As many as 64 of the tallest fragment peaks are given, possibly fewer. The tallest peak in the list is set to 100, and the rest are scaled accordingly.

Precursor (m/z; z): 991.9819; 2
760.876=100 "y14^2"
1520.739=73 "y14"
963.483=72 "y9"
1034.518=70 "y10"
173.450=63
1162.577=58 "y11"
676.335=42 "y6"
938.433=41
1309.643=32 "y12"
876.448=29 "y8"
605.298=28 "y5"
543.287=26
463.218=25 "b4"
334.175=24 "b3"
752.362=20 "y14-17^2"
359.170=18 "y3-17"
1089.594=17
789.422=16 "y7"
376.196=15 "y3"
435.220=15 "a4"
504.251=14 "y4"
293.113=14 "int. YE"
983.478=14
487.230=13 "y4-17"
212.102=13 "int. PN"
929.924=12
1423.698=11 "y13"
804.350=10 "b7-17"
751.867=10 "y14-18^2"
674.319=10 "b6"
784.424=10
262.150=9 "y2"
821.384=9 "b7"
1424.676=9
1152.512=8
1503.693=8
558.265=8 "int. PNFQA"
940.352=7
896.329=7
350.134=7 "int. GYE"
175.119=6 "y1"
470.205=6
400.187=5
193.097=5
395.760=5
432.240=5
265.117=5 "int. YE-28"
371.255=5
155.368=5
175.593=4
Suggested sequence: LGYEPNFQASSLATQNSR (confident, 99%)
PTMs: none | Formula: C85H131N25O30 | Explained intensity: 75% | Bond coverage: 15 of 17 | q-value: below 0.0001 | Precursor neutral mass: 1981.949 Da | Residues whose order the peaks leave open: L1-Y3

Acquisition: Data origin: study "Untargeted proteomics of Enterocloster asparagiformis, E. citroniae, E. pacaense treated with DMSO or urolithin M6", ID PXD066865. Experimental condition: material: cell lysate; treatment: vehicle (DMSO); time: 4 h. enzyme=trypsin. Tandem mass spectra were obtained on Orbitrap Fusion.